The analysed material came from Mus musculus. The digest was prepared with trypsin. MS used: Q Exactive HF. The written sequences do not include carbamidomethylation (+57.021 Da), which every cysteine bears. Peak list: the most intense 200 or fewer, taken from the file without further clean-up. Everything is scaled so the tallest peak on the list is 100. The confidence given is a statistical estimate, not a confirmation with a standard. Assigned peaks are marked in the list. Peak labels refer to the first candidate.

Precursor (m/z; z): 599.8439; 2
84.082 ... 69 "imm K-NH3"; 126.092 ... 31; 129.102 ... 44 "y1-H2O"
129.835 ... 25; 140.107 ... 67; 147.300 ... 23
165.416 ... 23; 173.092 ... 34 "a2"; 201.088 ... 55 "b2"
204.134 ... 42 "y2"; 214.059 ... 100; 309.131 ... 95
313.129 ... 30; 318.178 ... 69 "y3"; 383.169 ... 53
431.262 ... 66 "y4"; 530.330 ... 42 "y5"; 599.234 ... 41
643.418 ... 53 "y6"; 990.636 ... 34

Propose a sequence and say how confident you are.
{"AENGK[+56.0262]LVINGK": "probable, 90%"}

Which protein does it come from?
Glyceraldehyde-3-phosphate dehydrogenase (Gapdh, P16858), residues 60 to 70; number of other genes with the same peptide: 2.

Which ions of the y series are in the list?
y2, y3, y4, y5 and y6.

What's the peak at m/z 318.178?
m/z 318.178 corresponds to y3, i.e. the last 3 residues (NGK), charge 1+.